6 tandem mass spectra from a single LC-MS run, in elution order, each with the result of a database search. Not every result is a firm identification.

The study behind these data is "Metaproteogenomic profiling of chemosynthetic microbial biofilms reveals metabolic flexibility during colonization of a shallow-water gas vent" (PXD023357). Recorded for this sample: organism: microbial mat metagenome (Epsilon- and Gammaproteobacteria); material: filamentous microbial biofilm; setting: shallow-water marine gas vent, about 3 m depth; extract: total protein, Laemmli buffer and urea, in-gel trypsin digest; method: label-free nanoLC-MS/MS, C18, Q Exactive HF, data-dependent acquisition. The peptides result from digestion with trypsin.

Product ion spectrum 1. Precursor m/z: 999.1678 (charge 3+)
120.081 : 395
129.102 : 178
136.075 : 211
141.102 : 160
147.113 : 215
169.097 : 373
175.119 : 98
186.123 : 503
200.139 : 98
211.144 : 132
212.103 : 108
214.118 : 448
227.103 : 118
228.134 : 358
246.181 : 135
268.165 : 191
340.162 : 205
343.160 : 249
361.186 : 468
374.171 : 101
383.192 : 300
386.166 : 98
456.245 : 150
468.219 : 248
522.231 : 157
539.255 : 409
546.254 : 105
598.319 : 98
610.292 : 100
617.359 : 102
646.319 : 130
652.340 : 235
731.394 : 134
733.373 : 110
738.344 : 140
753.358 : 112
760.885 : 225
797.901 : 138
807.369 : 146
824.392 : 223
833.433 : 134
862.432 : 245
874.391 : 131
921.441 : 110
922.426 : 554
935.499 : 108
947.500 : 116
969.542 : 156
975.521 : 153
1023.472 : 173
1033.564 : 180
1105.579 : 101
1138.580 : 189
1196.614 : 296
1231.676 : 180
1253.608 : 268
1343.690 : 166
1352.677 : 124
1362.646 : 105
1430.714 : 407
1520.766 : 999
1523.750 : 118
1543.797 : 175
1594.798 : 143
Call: no peptide assigned

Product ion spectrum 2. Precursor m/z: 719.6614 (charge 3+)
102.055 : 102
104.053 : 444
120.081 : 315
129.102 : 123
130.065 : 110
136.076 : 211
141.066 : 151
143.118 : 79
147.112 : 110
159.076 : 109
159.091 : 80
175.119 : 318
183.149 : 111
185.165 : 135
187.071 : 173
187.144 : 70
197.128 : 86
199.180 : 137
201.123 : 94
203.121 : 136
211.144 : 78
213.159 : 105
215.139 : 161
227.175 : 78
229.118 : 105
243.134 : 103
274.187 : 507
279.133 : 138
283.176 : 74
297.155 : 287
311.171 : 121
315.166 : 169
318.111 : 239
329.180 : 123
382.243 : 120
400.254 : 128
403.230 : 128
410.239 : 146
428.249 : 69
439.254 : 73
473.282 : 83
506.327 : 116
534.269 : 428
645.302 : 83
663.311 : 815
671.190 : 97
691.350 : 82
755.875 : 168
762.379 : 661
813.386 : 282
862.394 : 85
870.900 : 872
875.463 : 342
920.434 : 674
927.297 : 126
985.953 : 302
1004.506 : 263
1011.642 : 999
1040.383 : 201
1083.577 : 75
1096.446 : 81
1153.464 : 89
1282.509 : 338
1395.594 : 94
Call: ADMVDDEELLELVEMEVR + a sodium ion in place of a proton (+21.982 Da) (site open) (fairly high)
Identified fragments:
102.055 : 102 immonium E
104.053 : 444 immonium M
120.081 : 315 none
129.102 : 123 none
130.065 : 110 none
136.076 : 211 none
141.066 : 151 none
143.118 : 79 none
147.112 : 110 none
159.076 : 109 a2
159.091 : 80 none
175.119 : 318 y1
183.149 : 111 none
185.165 : 135 LV-CO internal
187.071 : 173 b2
187.144 : 70 none
197.128 : 86 none
199.180 : 137 LL-CO internal
201.123 : 94 VE-CO internal
203.121 : 136 none
211.144 : 78 none
213.159 : 105 LV internal
215.139 : 161 LE-CO internal
227.175 : 78 LL internal
229.118 : 105 VE internal
243.134 : 103 LE internal
274.187 : 507 y2
279.133 : 138 none
283.176 : 74 none
297.155 : 287 none
311.171 : 121 none
315.166 : 169 none
318.111 : 239 b3
329.180 : 123 none
382.243 : 120 none
400.254 : 128 none
403.230 : 128 y3
410.239 : 146 none
428.249 : 69 none
439.254 : 73 none
473.282 : 83 none
506.327 : 116 none
534.269 : 428 y4
645.302 : 83 y5-H2O
663.311 : 815 y5
671.190 : 97 none
691.350 : 82 y11++
755.875 : 168 y12++
762.379 : 661 y6
813.386 : 282 y13++
862.394 : 85 y14-NH3++
870.900 : 872 y14++
875.463 : 342 y7
920.434 : 674 y15++
927.297 : 126 b8
985.953 : 302 y16++
1004.506 : 263 y8
1011.642 : 999 none
1040.383 : 201 b9
1083.577 : 75 none
1096.446 : 81 none
1153.464 : 89 b10
1282.509 : 338 b11
1395.594 : 94 b12

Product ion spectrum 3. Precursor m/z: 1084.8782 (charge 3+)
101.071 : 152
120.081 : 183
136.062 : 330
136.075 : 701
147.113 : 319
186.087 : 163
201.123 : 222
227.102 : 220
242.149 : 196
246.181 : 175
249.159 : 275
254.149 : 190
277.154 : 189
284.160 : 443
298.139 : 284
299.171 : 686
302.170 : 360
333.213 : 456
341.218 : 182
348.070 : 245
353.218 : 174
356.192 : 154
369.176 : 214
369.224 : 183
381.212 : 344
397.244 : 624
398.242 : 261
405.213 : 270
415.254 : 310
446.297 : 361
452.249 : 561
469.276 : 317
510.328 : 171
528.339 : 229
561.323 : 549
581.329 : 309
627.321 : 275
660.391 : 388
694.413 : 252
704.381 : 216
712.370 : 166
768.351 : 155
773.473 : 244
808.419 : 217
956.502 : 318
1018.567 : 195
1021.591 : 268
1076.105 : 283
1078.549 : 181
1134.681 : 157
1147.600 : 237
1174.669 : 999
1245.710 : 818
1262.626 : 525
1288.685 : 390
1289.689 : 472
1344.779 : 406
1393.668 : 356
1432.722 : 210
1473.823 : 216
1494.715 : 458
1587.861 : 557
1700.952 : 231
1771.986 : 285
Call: SLTILQDANPEAAVATFTMDENTVIDLMVK as its M+2 isotope (low) or SLTILQDANPEAAVATFTMDEN[Deamidated]TVIDLMVK as its M+1 isotope (very low)
Either deamidation, or the instrument picked a heavier isotope.
Identified fragments (top candidate):
101.071 : 152 immonium Q
120.081 : 183 immonium F
136.062 : 330 none
136.075 : 701 none
147.113 : 319 y1
186.087 : 163 none
201.123 : 222 b2
227.102 : 220 none
242.149 : 196 none
246.181 : 175 y2
249.159 : 275 none
254.149 : 190 none
277.154 : 189 none
284.160 : 443 b3-H2O
298.139 : 284 none
299.171 : 686 none
302.170 : 360 b3
333.213 : 456 none
341.218 : 182 none
348.070 : 245 none
353.218 : 174 none
356.192 : 154 none
369.176 : 214 none
369.224 : 183 none
381.212 : 344 none
397.244 : 624 b4-H2O
398.242 : 261 none
405.213 : 270 none
415.254 : 310 b4
446.297 : 361 none
452.249 : 561 none
469.276 : 317 none
510.328 : 171 b5-H2O
528.339 : 229 b5
561.323 : 549 none
581.329 : 309 none
627.321 : 275 none
660.391 : 388 none
694.413 : 252 none
704.381 : 216 none
712.370 : 166 none
768.351 : 155 none
773.473 : 244 none
808.419 : 217 none
956.502 : 318 b9
1018.567 : 195 none
1021.591 : 268 none
1076.105 : 283 none
1078.549 : 181 none
1134.681 : 157 none
1147.600 : 237 none
1174.669 : 999 none
1245.710 : 818 none
1262.626 : 525 none
1288.685 : 390 none
1289.689 : 472 none
1344.779 : 406 none
1393.668 : 356 none
1432.722 : 210 none
1473.823 : 216 none
1494.715 : 458 none
1587.861 : 557 none
1700.952 : 231 none
1771.986 : 285 none

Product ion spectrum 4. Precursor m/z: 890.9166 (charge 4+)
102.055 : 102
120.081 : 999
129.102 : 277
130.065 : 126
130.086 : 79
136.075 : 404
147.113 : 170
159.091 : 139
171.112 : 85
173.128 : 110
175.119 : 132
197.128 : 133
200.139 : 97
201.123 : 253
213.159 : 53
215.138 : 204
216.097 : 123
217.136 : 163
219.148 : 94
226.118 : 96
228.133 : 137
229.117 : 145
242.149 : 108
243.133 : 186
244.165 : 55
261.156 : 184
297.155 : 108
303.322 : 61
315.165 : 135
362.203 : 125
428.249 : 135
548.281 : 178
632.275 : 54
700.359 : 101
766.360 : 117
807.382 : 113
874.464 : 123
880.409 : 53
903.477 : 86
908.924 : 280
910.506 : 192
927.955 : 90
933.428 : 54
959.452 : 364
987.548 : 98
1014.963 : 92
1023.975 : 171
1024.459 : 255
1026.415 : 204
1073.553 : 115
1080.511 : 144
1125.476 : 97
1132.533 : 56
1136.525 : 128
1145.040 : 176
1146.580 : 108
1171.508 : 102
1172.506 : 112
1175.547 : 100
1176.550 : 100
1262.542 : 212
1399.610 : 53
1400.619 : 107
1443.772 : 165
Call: VTNLTDYGC[Carbamidomethyl]FAELEEGVEGLVHVSEM[Oxidation]DWTNK as its M+2 isotope (fairly high)
Chemical formula: C154H232N38O55S2
Intensity explained: 61%
Identified fragments:
102.055 : 102 immonium E
120.081 : 999 immonium F
129.102 : 277 y1-H2O
130.065 : 126 none
130.086 : 79 y1-NH3
136.075 : 404 immonium Y
147.113 : 170 y1
159.091 : 139 immonium W
171.112 : 85 GL internal
173.128 : 110 a2
175.119 : 132 none
197.128 : 133 LT-H2O internal
200.139 : 97 NL-CO internal
201.123 : 253 b2
213.159 : 53 LV internal
215.138 : 204 LT internal
216.097 : 123 TN internal
217.136 : 163 none
219.148 : 94 none
226.118 : 96 none
228.133 : 137 NL internal
229.117 : 145 VE internal
242.149 : 108 none
243.133 : 186 EL internal
244.165 : 55 none
261.156 : 184 y2
297.155 : 108 b3-H2O
303.322 : 61 none
315.165 : 135 b3
362.203 : 125 y3
428.249 : 135 b4
548.281 : 178 y4
632.275 : 54 none
700.359 : 101 none
766.360 : 117 y13++
807.382 : 113 b7
874.464 : 123 none
880.409 : 53 y15++
903.477 : 86 none
908.924 : 280 y16++
910.506 : 192 none
927.955 : 90 none
933.428 : 54 none
959.452 : 364 none
987.548 : 98 none
1014.963 : 92 none
1023.975 : 171 none
1024.459 : 255 none
1026.415 : 204 y8
1073.553 : 115 none
1080.511 : 144 none
1125.476 : 97 y9
1132.533 : 56 none
1136.525 : 128 none
1145.040 : 176 none
1146.580 : 108 none
1171.508 : 102 b10
1172.506 : 112 b10 M+1
1175.547 : 100 none
1176.550 : 100 none
1262.542 : 212 y10
1399.610 : 53 none
1400.619 : 107 none
1443.772 : 165 none

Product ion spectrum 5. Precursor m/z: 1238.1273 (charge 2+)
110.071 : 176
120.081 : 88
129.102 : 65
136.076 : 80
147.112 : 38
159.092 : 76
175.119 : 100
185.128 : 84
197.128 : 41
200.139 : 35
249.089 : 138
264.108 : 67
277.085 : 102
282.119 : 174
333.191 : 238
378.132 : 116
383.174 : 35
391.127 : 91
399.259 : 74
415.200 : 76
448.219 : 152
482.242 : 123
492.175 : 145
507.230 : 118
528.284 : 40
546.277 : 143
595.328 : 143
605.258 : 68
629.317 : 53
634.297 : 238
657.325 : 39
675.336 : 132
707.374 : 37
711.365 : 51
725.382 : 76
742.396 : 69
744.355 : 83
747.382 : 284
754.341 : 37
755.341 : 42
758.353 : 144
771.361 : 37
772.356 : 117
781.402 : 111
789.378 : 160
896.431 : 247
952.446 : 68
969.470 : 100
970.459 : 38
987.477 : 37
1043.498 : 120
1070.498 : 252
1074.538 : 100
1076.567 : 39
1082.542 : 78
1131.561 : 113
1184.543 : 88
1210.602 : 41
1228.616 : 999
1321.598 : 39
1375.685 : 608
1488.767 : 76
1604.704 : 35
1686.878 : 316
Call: unknown

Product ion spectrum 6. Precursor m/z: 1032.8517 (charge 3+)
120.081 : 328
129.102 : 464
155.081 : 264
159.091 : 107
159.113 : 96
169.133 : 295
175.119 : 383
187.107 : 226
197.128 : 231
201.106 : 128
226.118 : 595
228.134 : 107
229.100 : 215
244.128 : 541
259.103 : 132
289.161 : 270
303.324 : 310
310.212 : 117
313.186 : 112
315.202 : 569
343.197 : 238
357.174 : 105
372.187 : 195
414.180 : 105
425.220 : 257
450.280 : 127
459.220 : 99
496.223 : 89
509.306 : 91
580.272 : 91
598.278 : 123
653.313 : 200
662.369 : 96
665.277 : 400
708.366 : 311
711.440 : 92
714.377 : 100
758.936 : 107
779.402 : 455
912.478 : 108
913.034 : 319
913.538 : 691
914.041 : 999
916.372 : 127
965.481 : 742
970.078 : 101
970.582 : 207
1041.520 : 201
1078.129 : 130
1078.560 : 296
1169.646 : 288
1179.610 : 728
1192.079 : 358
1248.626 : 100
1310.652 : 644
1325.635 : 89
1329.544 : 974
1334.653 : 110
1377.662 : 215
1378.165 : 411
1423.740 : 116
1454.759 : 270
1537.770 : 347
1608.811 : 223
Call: VSGVSGNLSS[Formyl]VGSDTLANLMTLWAEEFKR (low) or VSGVSGNLS[Formyl]SVGSDTLANLMTLWAEEFKR (low)
Localization is not certain.
Identified fragments (top candidate):
120.081 : 328 immonium F
129.102 : 464 none
155.081 : 264 none
159.091 : 107 immonium W
159.113 : 96 a2
169.133 : 295 none
175.119 : 383 y1
187.107 : 226 b2
197.128 : 231 none
201.106 : 128 none
226.118 : 595 b3-H2O
228.134 : 107 NL internal
229.100 : 215 none
244.128 : 541 b3
259.103 : 132 SGN internal
289.161 : 270 none
303.324 : 310 none
310.212 : 117 none
313.186 : 112 none
315.202 : 569 a4
343.197 : 238 b4
357.174 : 105 none
372.187 : 195 SGNL internal
414.180 : 105 none
425.220 : 257 none
450.280 : 127 y3
459.220 : 99 none
496.223 : 89 none
509.306 : 91 none
580.272 : 91 none
598.278 : 123 none
653.313 : 200 none
662.369 : 96 none
665.277 : 400 none
708.366 : 311 y5
711.440 : 92 none
714.377 : 100 b8
758.936 : 107 none
779.402 : 455 y6
912.478 : 108 none
913.034 : 319 none
913.538 : 691 none
914.041 : 999 none
916.372 : 127 none
965.481 : 742 y7
970.078 : 101 none
970.582 : 207 none
1041.520 : 201 y18++
1078.129 : 130 none
1078.560 : 296 y8
1169.646 : 288 none
1179.610 : 728 y9
1192.079 : 358 y21++
1248.626 : 100 y22++
1310.652 : 644 y10
1325.635 : 89 y24-NH3++
1329.544 : 974 none
1334.653 : 110 none
1377.662 : 215 y25++
1378.165 : 411 y25++ M+1
1423.740 : 116 y11
1454.759 : 270 none
1537.770 : 347 y12
1608.811 : 223 y13